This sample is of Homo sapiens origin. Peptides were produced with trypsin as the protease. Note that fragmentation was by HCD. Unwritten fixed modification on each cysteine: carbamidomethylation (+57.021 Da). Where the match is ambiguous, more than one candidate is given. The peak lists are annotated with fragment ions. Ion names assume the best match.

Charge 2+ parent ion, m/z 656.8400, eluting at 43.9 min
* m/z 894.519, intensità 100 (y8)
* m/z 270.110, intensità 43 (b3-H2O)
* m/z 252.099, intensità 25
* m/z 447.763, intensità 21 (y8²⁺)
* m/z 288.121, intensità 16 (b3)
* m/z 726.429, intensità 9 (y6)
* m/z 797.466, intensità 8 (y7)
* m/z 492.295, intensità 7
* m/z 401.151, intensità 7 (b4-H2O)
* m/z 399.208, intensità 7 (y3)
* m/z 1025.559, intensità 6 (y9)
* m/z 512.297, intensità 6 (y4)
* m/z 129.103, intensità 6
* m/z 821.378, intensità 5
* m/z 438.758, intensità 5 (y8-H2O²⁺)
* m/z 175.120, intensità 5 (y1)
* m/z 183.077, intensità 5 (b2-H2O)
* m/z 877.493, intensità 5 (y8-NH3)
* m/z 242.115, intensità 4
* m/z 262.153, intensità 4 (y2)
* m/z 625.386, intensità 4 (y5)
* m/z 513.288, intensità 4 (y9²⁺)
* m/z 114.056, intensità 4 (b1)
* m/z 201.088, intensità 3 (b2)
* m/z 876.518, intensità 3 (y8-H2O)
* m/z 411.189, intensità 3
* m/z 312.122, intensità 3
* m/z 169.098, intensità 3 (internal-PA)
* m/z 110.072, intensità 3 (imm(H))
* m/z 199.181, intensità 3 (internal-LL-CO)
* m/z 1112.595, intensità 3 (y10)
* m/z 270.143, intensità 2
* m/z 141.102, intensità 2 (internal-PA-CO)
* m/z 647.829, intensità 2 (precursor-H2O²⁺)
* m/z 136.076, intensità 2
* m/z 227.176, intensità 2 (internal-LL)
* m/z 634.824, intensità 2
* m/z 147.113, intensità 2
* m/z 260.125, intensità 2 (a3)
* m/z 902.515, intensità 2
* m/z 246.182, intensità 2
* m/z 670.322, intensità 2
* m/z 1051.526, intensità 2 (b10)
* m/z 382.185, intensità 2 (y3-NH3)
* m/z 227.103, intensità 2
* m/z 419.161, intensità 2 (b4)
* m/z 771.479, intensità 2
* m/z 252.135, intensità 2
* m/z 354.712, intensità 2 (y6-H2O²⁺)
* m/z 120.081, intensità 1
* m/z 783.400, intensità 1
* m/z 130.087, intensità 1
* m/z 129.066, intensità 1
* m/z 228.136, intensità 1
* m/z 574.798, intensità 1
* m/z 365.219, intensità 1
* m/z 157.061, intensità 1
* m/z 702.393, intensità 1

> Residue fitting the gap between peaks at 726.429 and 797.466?
Subtraction gives 71.037, which matches the residue mass of alanine (A) (71.037).

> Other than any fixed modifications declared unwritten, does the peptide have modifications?
Yes. Present: acetylation on the N-terminus.

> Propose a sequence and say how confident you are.
- [+42.0106]-ASSMPATLLHSR (prob. 99%)

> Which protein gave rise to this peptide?
KN motif and ankyrin repeat domain-containing protein 4 (KANK4, Q5T7N3), residues 162 to 173.

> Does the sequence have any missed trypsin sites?
No site was missed.

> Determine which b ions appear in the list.
b1, b2, b3, b4 and b10.

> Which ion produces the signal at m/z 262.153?
m/z 262.153 = y2; the last 2 residues (SR), charge 1+.